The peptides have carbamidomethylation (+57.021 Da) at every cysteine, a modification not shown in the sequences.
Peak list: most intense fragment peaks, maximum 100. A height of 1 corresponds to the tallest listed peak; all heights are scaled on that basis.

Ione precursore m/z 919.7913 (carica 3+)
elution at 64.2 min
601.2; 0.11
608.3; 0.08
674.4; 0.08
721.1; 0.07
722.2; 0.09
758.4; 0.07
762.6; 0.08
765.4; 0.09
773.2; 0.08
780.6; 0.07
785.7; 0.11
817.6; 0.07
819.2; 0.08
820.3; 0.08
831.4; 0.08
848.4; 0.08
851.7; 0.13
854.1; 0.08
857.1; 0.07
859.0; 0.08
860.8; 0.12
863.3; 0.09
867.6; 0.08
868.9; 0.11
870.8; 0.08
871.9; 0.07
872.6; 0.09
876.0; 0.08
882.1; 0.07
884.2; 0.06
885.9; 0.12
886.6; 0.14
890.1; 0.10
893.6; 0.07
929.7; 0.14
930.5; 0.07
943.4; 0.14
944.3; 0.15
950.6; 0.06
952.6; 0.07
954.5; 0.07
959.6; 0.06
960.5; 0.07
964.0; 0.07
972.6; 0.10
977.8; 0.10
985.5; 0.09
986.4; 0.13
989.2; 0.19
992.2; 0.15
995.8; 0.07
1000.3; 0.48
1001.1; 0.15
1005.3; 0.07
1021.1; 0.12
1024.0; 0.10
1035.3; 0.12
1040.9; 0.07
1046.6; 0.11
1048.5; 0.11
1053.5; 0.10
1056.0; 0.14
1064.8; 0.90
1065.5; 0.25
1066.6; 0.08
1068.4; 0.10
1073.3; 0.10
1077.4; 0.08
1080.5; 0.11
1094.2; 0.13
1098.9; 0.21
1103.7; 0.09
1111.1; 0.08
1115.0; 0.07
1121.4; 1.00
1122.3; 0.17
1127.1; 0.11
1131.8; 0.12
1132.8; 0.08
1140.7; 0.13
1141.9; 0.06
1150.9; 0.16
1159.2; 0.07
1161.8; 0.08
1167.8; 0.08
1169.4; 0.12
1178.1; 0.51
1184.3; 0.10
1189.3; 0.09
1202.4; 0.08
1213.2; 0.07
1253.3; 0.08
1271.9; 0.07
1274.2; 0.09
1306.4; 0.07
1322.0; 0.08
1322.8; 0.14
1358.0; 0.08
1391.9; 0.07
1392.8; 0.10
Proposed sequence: ITGMLLEIDN(deam)SELLHM(ox)LESPESLR, probability 0.65
Measured neutral mass: 2756.352 Da
Labelled peaks: 601.2 is y5, 721.1 is y12^2+, 758.4 is b7, 785.7 is y13^2+ or y20^3+, 817.6 is y7, 886.6 is y15^2+, 986.4 is b9, 1000.3 is y17^2+, 1064.8 is y18^2+, 1077.4 is y9, 1121.4 is y19^2+, 1178.1 is y20^2+, 1322.8 is y23^2+

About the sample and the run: The sample under study is from Homo sapiens. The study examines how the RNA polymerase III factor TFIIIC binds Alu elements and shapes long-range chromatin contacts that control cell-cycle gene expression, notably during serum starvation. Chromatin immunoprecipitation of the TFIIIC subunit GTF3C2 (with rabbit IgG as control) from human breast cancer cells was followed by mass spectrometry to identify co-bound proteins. The sample: extract: chromatin immunoprecipitation, on-bead tryptic digest. The enzyme used for digestion was trypsin. The measurements used LTQ Orbitrap Velos as the mass spectrometer and CID for fragmentation. Fragment tolerance: 0.5 m/z.